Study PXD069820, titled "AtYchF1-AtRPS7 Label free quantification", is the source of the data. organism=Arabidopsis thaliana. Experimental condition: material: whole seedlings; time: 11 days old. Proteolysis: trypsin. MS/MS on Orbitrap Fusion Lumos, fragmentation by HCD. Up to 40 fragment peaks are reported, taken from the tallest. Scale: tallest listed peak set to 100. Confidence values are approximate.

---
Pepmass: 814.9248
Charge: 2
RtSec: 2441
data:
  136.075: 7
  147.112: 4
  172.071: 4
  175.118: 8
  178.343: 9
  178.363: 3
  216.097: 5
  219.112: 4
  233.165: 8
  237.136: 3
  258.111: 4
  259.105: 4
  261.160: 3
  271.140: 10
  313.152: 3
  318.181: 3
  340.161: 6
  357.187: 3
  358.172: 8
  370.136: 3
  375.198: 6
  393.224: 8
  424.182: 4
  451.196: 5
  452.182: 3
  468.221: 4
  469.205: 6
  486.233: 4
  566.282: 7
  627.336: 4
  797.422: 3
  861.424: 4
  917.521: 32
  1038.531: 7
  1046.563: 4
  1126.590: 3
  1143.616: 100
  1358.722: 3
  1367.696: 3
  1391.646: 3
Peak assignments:
y_1+ +R: 175.118
y_3+ +AF: 393.224
y_8+: 917.521
y_9+ +E: 1046.563
y_10+ +P: 1143.616
b_3+ +VGN: 271.140
b_4+ +S: 358.172
b_5+ +Q: 486.233
y_10-NH3+: 1126.590
y_11-H2O++: 627.336
b_4-H2O+: 340.161
b_5-H2O+: 468.221
b_5-NH3+: 469.205
int. GN: 172.071
int. SQ: 216.097
int. AF: 219.112
int. GNS: 259.105
int. SQP: 313.152
Best hit: VGNSQPEPNSLIAFR (confident, 99%)
Modified residues: none
Calculated monoisotopic mass: 1627.8318 Da
Mass error: +2.0 ppm
Bond coverage: 7 of 14
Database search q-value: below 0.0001
Neutral mass: 1627.835 Da